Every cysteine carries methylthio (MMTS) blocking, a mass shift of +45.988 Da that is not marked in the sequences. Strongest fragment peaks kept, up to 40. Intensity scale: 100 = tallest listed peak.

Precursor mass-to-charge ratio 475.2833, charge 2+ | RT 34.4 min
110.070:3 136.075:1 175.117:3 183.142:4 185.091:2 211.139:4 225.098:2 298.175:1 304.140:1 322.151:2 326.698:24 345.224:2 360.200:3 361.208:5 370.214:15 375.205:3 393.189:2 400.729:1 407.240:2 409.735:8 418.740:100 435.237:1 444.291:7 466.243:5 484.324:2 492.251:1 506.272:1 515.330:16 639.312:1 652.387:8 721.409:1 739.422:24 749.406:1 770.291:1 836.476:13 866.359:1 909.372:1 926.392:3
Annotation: 175.117 [y1 +R]; 345.224 [y3 +VA]; 444.291 [y4 +V]; 515.330 [y5 +A]; 652.387 [y6 +H]; 326.698 [y6²⁺]; 739.422 [y7 +S]; 370.214 [y7²⁺]; 836.476 [y8 +P]; 418.740 [y8²⁺]; 298.175 [b3 +IPS]; 435.237 [b4 +H]; 506.272 [b5 +A]; 721.409 [y7-H2O]; 361.208 [y7-H2O²⁺]; 409.735 [y8-H2O²⁺]; 407.240 [a4]; 185.091 [int PS]; 225.098 [int SH]; 304.140 [int PSH-H2O]; 322.151 [int PSH]; 393.189 [int PSHA]; 110.070 [imm. H]
Assignment: IPSHAVVAR
P(correct): 99%
Chemical formula: C42H72N14O11
Precursor mass error: +1.6 ppm
Share of listed intensity explained: 88%
Cleavages seen: 7 of 8
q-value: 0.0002
Neutral mass: 948.552 Da

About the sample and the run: The protein sample was treated with trypsin for digestion. MS used: LTQ Orbitrap Elite.